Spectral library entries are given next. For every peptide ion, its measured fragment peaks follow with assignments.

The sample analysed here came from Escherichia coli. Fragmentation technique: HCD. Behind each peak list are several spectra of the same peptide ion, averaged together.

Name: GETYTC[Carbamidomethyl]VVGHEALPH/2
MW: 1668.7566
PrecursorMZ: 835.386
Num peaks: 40
129.102 9
136.076 23 imm(Y)
141.066 8
156.077 57 y(1)
159.077 12 a(2)
175.119 12
187.072 23 b(2)
235.120 69 y(2)-18
237.124 16
253.130 100 y(2)
262.086 7 TC[Carbamidomethyl] internal
270.109 19 b(3)-18
288.119 25 b(3)
324.130 7 GHE internal
348.157 7
395.167 17 GHEA internal
423.193 7 VGHE internal
480.259 8
494.235 10
508.254 26
607.324 23
682.297 7
706.388 7
707.274 10
753.336 9
760.378 14 y(7)
771.439 16
783.344 7
804.432 14
817.363 15
854.383 10
859.443 13 y(8)
866.422 13
958.511 9 y(9)
967.468 15
1118.537 13 y(10)
1219.593 10 y(11)
1233.528 7 b(11)
1304.563 13 b(12)
1417.638 11 b(13)
Probability correct: 99%

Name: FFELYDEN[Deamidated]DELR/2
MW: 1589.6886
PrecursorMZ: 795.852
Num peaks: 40
110.071 8
120.081 100 imm(F)
129.102 9
130.086 4
136.062 4
136.076 41 imm(Y)
141.102 5
143.118 3
147.113 6
152.057 4
157.134 5
158.092 6 y(1)-17
169.097 6
169.133 8
173.128 5
175.119 22 y(1)
185.128 4
185.165 5
197.128 13
201.123 4
215.139 8
233.165 3
249.122 4 FE-28 internal
251.103 3
261.157 6
267.149 48 a(2)
271.175 3 y(2)-17
277.118 10 FE internal
283.140 8
288.203 16 y(2)
295.144 23 b(2)
417.245 12 y(3)
424.185 9 b(3)
532.272 20 y(4)
647.300 8 y(5)
776.341 11 y(6)
891.367 7 y(7)
1054.431 11 y(8)
1167.514 6 y(9)
1296.559 5 y(10)
Probability correct: 99%